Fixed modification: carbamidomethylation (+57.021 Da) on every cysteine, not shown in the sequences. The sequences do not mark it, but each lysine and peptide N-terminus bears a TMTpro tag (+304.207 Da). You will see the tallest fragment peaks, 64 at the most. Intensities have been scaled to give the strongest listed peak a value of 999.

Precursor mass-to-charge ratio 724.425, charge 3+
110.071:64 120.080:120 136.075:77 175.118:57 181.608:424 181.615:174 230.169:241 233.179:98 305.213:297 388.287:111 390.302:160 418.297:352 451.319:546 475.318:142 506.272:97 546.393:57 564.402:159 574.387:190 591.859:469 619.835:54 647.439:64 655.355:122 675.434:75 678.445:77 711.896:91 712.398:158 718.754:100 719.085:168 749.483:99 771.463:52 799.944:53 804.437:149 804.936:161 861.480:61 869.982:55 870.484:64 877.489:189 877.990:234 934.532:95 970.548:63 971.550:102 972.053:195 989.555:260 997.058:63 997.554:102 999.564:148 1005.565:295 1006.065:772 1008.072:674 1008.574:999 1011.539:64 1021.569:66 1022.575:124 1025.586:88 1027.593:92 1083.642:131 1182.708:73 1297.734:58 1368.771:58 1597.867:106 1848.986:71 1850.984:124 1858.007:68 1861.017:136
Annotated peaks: none
Possible peptides: no reliable match

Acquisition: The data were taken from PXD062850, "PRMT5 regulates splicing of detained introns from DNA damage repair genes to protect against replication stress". The biological source of the sample is Homo sapiens. Urea lysis, reduction and alkylation, chloroform-methanol precipitation, LysC/trypsin digestion, TMT labelling, basic pH reversed-phase fractionation (96 concatenated to 24, 12 analysed), LC-MS/MS on Orbitrap Eclipse. Sample conditions: material: Merkel cell carcinoma cells. The digesting enzyme was trypsin. Instrument: Orbitrap Eclipse (fragmentation by HCD).